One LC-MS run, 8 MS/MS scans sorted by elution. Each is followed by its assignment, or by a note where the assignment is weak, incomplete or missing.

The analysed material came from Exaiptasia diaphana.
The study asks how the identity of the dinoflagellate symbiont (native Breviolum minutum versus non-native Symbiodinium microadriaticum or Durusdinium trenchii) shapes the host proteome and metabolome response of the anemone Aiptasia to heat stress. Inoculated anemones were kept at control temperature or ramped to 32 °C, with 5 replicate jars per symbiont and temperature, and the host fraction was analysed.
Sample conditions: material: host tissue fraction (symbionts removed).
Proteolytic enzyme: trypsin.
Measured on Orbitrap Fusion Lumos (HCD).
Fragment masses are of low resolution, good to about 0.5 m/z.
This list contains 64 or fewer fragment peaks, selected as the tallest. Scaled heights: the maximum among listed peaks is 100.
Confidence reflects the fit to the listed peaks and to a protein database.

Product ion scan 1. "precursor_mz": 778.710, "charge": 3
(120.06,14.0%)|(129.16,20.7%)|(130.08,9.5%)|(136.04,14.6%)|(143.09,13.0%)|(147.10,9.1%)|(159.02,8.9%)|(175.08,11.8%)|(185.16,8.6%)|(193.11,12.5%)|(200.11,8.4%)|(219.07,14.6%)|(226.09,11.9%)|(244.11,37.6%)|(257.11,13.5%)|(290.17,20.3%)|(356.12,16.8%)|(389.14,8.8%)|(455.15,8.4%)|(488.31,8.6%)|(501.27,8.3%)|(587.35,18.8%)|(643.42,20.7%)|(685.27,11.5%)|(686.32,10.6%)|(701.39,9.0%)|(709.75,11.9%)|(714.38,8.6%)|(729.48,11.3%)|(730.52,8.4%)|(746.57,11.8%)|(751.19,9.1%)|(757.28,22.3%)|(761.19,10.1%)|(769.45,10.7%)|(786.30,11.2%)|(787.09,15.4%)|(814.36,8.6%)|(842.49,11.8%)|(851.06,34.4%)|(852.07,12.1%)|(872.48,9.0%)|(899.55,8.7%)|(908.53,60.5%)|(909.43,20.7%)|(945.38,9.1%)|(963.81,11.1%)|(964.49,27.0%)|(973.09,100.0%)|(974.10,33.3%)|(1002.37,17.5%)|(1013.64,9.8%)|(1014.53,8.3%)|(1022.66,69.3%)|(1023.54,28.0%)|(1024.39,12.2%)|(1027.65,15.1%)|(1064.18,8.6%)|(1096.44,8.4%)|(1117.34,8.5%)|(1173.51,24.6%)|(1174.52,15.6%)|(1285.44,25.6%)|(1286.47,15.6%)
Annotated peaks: y16++ (973.09) | y17++ (1022.66) | y15++ (908.53) | y14++ (851.06) | b3 (290.17) | b2 (143.09) | y1 (175.08) | y12++ (729.48) | y13++ (786.30) | b9-H2O (945.38) | b4 (389.14) | y18++ (1096.44)
Assignment: AAM(+15.99)VEDENSQLEAEIERLNR via the M+1 peak (99%)
Modifications: oxidation on M3
Matched intensity: 33%
Source protein: Uncharacterized protein (A0A913WWE5)
Location: 625-644
Taxon: Exaiptasia diaphana

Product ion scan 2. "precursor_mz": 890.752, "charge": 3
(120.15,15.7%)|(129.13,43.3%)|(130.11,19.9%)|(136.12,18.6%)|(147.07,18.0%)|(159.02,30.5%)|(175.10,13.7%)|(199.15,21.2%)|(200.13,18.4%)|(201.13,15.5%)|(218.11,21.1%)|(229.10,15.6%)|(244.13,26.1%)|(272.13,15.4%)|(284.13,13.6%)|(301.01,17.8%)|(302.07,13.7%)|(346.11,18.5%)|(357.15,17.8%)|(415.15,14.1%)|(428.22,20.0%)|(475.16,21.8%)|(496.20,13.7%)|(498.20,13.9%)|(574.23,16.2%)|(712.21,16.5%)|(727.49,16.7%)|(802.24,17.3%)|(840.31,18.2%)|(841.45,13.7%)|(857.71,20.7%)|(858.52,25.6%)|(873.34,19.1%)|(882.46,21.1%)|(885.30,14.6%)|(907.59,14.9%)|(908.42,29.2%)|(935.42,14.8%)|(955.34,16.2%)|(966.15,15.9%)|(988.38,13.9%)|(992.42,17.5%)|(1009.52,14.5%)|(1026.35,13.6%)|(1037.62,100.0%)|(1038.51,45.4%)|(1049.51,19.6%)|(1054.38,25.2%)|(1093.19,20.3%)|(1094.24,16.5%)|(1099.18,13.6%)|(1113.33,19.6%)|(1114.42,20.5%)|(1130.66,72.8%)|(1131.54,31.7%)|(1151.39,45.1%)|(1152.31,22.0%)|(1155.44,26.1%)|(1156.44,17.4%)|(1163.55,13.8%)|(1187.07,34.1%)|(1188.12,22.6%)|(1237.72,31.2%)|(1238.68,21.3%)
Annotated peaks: y1-H2O (129.13) | imm(W) (159.02) | b14++ (858.52) | b3 (475.16) | y2 or b1 (218.11) | y10 (1113.33) | imm(Y) (136.12) | b2 (346.11) | y7 (840.31) | y1 (147.07) | y17++ (992.42) | b6 (802.24) | y6 (712.21) | b4 (574.23) | y8 (955.34) | y16++ (935.42) | b7 (988.38) | y4 (496.20) | y9 (1026.35)
Assignment: (+57.02)-C(+57.02)KEVIDWLDVNQSADKSEYDAK (55%); or C(+57.02)KE(+57.02)VIDWLDVNQSADKSEYDAK (15%); or C(+57.02)K(+57.02)EVIDWLDVNQSADKSEYDAK (5%); or something unlisted (25%)
The doubt is over which residue is modified.

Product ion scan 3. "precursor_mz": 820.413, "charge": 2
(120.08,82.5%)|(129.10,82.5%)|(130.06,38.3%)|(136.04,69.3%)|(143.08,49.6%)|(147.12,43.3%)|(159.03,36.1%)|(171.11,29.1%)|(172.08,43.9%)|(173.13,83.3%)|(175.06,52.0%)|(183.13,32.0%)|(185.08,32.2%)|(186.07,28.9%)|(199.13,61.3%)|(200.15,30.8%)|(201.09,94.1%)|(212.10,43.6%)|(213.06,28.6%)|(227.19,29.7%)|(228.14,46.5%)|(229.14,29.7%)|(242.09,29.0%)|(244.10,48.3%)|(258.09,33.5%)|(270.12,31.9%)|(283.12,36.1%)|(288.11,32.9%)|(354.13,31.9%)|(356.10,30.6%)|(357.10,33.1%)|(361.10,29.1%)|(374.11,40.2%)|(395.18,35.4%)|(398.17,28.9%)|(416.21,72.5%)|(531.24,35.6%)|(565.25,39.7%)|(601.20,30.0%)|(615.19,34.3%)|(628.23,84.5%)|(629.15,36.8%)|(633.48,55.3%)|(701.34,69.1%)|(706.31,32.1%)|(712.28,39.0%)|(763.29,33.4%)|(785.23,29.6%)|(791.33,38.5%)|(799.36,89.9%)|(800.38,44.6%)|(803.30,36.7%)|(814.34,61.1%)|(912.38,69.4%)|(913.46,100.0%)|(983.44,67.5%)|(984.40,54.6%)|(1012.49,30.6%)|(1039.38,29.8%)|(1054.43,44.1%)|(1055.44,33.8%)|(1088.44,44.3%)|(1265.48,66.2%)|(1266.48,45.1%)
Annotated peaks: y7 (799.36) | imm(F) (120.08) | y8 (912.38) | y9 (983.44) | y12 (1265.48) | y12++ (633.48) | y12 isotope (1266.48) | y7 isotope (800.38) | y10 (1054.43) | b2 (172.08) | y1 (147.12) | b4 (374.11) | y5 (565.25) | y6 (712.28) | y3 (395.18) | y10 isotope (1055.44) | b3-NH3 (242.09)
Assignment: NGSDPNAAISFGLTFK via the M+1 peak (99%)
Modifications: none
Matched intensity: 29%
Source protein: Aminotransferase class V domain-containing protein (A0A913Y9N0)
Location: 135-150
Taxon: Exaiptasia diaphana

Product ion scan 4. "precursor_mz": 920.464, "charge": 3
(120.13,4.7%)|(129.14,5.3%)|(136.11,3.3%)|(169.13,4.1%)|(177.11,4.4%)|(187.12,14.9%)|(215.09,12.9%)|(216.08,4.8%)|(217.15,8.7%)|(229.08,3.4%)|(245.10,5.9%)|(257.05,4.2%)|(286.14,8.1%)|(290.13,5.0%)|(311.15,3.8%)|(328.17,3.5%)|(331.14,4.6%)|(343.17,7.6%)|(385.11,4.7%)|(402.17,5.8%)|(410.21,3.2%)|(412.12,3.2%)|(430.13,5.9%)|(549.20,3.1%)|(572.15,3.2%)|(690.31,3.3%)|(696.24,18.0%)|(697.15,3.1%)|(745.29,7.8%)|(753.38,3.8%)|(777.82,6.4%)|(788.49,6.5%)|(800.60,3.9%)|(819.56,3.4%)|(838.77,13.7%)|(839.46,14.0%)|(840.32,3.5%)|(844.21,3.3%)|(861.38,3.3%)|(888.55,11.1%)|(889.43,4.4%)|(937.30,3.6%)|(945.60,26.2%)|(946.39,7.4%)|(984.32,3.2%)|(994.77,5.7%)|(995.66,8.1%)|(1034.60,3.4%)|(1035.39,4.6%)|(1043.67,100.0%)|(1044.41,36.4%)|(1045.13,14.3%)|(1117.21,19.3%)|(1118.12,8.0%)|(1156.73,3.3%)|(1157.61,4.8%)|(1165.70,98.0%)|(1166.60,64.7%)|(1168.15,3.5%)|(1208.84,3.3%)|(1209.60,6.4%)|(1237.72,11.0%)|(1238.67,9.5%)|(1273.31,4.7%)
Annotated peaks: no assignments
Assignment: unassigned

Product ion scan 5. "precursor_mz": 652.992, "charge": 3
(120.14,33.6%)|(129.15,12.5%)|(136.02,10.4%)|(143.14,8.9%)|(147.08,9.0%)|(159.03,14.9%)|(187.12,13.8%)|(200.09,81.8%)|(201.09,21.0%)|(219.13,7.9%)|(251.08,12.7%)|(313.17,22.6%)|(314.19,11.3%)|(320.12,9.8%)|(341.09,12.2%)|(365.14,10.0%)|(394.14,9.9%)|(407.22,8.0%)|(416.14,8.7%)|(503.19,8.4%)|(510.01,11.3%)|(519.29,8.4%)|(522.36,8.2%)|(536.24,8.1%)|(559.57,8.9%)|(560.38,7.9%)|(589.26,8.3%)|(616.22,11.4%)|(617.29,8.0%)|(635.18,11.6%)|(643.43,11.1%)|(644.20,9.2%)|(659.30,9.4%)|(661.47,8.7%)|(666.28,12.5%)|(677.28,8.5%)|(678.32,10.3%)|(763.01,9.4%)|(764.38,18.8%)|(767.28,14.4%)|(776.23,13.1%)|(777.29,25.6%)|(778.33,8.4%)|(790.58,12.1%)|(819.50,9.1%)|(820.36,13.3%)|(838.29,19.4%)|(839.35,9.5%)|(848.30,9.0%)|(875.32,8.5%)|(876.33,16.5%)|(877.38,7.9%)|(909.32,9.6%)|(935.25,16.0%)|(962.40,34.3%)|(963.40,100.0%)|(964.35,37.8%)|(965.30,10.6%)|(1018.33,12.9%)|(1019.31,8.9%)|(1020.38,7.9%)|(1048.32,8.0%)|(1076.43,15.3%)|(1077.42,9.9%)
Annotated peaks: imm(F) (120.14) | b14++ (777.29) | y8 (838.29) | b8 (935.25) | y3++ (159.03) | y7 (767.28) | b7 or y8-H2O (820.36) | y6 (666.28) | b3 (320.12) | y9 (909.32) | y8 isotope (839.35) | y14++ (763.01) | y15++ (819.50) | y1 (147.08) | y5 (519.29) | b9 (1048.32)
Assignment: DGFISKD(+57.02)DLAATFDSLGK (55%); or DGFISKDD(+57.02)LAATFDSLGK (10%); or DGFISK(+57.02)DDLAATFDSLGK (10%); or something unlisted (25%)
The doubt is over which residue is modified.

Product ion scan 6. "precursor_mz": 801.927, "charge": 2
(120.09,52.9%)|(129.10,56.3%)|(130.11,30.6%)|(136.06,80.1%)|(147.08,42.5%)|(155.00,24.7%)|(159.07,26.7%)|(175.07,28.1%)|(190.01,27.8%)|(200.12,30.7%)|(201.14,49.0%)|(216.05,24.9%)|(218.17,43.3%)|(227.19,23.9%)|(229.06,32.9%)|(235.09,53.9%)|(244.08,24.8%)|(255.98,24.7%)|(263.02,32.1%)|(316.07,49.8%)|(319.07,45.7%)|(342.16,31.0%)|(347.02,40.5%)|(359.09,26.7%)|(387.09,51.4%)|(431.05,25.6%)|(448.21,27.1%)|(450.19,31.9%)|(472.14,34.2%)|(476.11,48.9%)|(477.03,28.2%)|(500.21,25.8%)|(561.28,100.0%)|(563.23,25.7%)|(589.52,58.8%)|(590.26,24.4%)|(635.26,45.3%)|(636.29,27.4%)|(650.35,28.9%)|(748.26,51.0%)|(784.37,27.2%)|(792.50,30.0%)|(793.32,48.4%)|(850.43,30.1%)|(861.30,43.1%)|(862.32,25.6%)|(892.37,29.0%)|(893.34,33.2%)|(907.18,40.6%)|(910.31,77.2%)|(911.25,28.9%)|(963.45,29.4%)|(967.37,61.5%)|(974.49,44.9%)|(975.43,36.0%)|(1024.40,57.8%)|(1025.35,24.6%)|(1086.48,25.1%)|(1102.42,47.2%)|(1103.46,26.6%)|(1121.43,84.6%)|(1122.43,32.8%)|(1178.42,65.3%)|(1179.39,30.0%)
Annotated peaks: b9 (967.37) | y1-H2O (129.10) | b4 (387.09) | y7 (748.26) | b3 (316.07) | b2 (201.14) | y10 (1102.42) | y3 (319.07) | y6 (635.26) | y9 (974.49) | y8 (861.30) | y1 (147.08) | a5 (472.14) | p-H2O++ (792.50) | a4 (359.09) | y10 isotope (1103.46) | b5 (500.21) | y8++ (431.05) | y8 isotope (862.32) | y2-H2O (244.08)
Assignment: AEDAIQLILSQTGDK via the M+1 peak (99%)
Modifications: none
Matched intensity: 32%
Source protein: Uncharacterized protein (A0A913YAQ1)
Location: 597-611
Taxon: Exaiptasia diaphana

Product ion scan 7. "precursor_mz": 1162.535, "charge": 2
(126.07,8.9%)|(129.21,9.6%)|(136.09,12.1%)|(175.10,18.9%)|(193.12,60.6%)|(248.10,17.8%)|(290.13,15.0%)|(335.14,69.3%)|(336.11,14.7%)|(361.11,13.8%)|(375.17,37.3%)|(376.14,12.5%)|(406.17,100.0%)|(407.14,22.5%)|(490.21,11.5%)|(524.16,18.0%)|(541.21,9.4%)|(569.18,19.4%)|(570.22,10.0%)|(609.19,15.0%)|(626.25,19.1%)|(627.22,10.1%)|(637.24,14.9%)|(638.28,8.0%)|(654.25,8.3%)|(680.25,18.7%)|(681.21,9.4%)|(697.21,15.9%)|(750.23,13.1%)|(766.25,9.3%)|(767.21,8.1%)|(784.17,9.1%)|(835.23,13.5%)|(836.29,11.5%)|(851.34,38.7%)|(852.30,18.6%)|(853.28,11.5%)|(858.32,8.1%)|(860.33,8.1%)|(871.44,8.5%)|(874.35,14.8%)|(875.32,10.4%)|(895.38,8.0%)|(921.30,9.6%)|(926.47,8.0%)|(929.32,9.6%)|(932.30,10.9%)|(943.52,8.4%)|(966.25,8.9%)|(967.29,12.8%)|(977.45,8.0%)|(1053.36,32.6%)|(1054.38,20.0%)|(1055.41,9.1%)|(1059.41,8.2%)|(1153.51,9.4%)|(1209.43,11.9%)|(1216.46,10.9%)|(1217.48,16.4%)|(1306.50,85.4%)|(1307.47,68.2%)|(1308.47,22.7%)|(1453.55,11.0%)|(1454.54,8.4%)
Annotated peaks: b3 (406.17) | y12 (1306.50) | b2 (335.14) | y12 isotope (1307.47) | a1 (193.12) | y7 (851.34) | y3 (375.17) | y9 (1053.36) | b3 isotope (407.14) | y9 isotope (1054.38) | b4 (569.18) | b5 (626.25) | y1 (175.10) | b6-NH3 (680.25) | y7 isotope (852.30) | b6 (697.21) | b5-NH3 (609.19) | y5 (637.24) | y6 (750.23) | y3 isotope (376.14) | imm(Y) (136.09) | y11 (1209.43) | y4 (490.21) | y13 (1453.55) | b5 isotope (627.22) | p-H2O++ (1153.51) | b6-NH3 isotope (681.21) | a4 (541.21) | b7-H2O (766.25) | b7 (784.17) | b8 (871.44) | y13 isotope (1454.54) | y5 isotope (638.28)
Assignment: (+57.02)-YNAYGASSFPGVSDTIFDAER (75%); or something unlisted (25%)

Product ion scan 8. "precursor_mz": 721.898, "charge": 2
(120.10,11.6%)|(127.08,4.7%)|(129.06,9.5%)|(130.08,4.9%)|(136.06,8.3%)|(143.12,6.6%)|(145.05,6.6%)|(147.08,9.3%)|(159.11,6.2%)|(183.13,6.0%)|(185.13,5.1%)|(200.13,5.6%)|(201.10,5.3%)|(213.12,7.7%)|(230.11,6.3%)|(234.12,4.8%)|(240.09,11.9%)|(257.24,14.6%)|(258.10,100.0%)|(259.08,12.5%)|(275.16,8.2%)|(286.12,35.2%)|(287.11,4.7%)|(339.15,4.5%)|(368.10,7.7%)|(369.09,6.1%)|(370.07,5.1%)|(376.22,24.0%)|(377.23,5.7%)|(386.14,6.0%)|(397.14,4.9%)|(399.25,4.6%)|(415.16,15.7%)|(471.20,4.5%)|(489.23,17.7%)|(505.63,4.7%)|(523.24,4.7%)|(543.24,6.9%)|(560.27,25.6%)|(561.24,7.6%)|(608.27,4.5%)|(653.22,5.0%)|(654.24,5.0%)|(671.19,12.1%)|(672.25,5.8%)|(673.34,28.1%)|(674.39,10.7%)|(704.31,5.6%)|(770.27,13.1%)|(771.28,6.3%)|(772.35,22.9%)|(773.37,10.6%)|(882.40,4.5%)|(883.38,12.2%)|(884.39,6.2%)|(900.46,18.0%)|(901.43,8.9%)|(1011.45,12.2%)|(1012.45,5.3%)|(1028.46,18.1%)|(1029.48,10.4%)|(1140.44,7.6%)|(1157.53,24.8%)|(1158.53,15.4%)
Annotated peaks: a2 (258.10) | b2 (286.12) | y6 (673.34) | y5 (560.27) | y10 (1157.53) | y3 (376.22) | y7 (772.35) | y9 (1028.46) | y8 (900.46) | y4 (489.23) | b3 (415.16) | y10 isotope (1158.53) | b6 (770.27) | b7 (883.38) | y9-NH3 (1011.45) | b5 (671.19) | y6 isotope (674.39) | y7 isotope (773.37) | y9 isotope (1029.48) | y1-H2O (129.06) | y1 (147.08) | y8 isotope (901.43) | y2 (275.16) | y5 isotope (561.24) | a1 (145.05) | b6 isotope (771.28) | b7 isotope (884.39) | b5 isotope (672.25) | y3 isotope (377.23) | y9-NH3 isotope (1012.45) | b5-H2O (653.22) | b3-H2O (397.14) | y8-H2O (882.40) | y4-H2O (471.20)
Assignment: (+57.02)-DLEQQVLALTQK (50%); or D(+57.02)LEQQVLALTQK (25%); or something unlisted (25%)
The doubt is over which residue is modified.